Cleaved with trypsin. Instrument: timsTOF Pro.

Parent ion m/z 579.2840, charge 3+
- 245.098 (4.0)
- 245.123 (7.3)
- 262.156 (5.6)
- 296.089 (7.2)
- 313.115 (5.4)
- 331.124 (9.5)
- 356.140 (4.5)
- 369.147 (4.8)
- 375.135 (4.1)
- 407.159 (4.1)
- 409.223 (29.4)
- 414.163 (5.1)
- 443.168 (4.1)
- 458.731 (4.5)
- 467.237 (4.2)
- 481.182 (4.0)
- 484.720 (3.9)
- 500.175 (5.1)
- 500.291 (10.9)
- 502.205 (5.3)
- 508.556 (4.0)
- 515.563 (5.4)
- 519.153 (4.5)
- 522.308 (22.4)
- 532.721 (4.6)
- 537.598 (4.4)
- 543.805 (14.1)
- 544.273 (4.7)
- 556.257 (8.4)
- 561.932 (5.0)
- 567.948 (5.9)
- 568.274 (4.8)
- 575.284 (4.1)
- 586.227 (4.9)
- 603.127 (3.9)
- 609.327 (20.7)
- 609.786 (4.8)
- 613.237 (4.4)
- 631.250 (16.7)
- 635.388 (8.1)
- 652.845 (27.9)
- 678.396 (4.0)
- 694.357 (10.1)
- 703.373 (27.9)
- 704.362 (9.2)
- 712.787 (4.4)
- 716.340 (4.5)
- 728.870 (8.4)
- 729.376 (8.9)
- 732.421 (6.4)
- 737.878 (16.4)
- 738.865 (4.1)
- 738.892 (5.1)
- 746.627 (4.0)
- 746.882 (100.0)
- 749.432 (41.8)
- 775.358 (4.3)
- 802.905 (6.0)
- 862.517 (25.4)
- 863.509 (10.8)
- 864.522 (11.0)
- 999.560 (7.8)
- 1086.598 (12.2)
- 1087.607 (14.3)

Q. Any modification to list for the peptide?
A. None.

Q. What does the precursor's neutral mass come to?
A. Neutral mass = 3 × (m/z − 1.00728) = 1734.830 Da.

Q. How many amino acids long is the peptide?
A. It has 15 residues.

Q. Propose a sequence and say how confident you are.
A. DQSTSMSHINLLFSR
Estimated confidence: very strong

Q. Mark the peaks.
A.
746.882	y13++
749.432	y6
409.223	y3
703.373	y12++
652.845	y11++
862.517	y7
522.308	y4
609.327	y10++
737.878	y13-H2O++
1087.607	y9 isotope
543.805	y9++
1086.598	y9
500.291	y8++
694.357	y12-H2O++
331.124	b3
635.388	y5
999.560	y8
245.123	y2-NH3
313.115	b3-H2O
414.163	b4-H2O
356.140	MSH internal
407.159	STSM internal
443.168	SMSH internal

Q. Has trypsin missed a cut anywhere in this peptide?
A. Count: 0.

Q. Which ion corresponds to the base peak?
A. That's y13++ at m/z 746.882, in other words the last 13 residues (STSMSHINLLFSR), charge 2+.

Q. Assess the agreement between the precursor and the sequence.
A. The theoretical value, m/z 579.2859, yields a relative error of -3.3 ppm.

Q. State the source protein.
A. Protein FAM171A1 (FAM171A1, Q5VUB5), residues 354 to 368.